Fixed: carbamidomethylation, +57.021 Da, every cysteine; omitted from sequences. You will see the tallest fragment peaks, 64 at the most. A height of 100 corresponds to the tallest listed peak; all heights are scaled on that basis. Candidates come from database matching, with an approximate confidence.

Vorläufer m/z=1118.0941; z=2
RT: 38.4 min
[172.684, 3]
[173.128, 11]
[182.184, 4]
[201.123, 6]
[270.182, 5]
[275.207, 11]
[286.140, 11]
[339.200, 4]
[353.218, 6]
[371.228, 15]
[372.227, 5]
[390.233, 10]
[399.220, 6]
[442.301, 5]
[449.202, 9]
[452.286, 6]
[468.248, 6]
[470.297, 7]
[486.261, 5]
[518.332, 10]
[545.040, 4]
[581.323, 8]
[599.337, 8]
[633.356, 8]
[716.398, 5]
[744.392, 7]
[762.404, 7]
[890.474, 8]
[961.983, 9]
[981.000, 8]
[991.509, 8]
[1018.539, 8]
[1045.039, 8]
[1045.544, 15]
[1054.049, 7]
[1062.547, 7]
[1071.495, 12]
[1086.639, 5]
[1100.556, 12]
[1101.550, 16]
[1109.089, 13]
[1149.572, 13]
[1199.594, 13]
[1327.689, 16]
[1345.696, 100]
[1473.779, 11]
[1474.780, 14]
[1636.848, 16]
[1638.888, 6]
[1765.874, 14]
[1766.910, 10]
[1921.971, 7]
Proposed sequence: SLIGVEYKPVSATGAEDKDKK
Confidence: 99%
Error: -2.6 ppm; Intensity explained: 76%; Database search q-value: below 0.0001; Protein: Bifunctional glutamate/proline--tRNA ligase (EPRS1, P07814); Protein positions: 944-964; Organism: Homo sapiens; Precursor neutral mass: 2234.174 Da; Order taken from the database: S1-L2, P9-V10, G14-A15
Peak annotations:
a2: 173.128
b2: 201.123
internal-IGV: 270.182
y2: 275.207
internal-GVE: 286.140
b4-H2O: 353.218
b4: 371.228
y3-H2O: 372.227
y3: 390.233
a5: 442.301
internal-GVEY: 449.202
b5-H2O: 452.286
b5: 470.297
y4: 518.332
b6-H2O: 581.323
b6: 599.337
y5: 633.356
b7-H2O: 744.392
b7: 762.404
y8: 890.474
b19++: 981.000
y9: 991.509
b20++: 1045.039
b20++ M+1: 1045.544
y10: 1062.547
b10: 1086.639
prec-H2O++: 1109.089
y11: 1149.572
y13-H2O: 1327.689
y13: 1345.696
b15: 1473.779
b15 M+1: 1474.780
y15: 1636.848
y16: 1765.874
y18: 1921.971

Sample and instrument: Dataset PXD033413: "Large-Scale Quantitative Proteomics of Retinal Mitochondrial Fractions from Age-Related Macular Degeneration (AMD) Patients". Sample origin: Homo sapiens. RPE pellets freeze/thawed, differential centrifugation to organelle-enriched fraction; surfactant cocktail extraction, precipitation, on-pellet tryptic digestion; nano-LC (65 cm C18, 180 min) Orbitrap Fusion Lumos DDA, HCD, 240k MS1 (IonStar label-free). Recorded for this sample: material: retinal pigment epithelium, organelle-enriched fraction; clinical group: early AMD (Minnesota Grading System stage 2). The protease used was trypsin. Data acquired on Orbitrap Fusion Lumos.